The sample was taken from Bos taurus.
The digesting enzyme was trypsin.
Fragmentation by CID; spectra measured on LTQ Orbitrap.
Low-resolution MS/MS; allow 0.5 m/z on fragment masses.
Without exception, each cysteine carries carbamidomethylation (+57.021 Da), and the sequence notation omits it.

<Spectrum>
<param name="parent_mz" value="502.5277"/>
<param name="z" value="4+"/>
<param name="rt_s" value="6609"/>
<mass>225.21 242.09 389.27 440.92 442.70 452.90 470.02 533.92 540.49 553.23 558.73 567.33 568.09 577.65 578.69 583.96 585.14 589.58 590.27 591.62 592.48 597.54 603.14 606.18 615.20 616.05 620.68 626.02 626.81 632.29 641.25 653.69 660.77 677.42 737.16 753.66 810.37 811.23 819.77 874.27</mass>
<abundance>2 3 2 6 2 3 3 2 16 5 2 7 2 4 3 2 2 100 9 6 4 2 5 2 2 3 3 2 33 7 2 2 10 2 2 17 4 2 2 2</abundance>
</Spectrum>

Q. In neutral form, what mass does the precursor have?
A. 2006.082 Da, calculated as (m/z − 1.00728) × 4.

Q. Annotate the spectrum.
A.
y11^2+: 660.77
y13^2+: 753.66
y14^3+: 540.49
y15^3+: 589.58
b2: 242.09
b3: 389.27
b10^2+: 590.27

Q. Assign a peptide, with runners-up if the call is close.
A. LQFIADHCPPLRVEALK
Est. probability: 99%
Lower-ranked matches: nothing close

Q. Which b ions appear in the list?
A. b2, b3 and b10.

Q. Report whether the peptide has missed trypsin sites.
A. Yes: after R12 (1 in all).

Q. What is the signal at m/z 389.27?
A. mz=389.27; ion=b3; description=the first 3 residues (LQF), charge 1+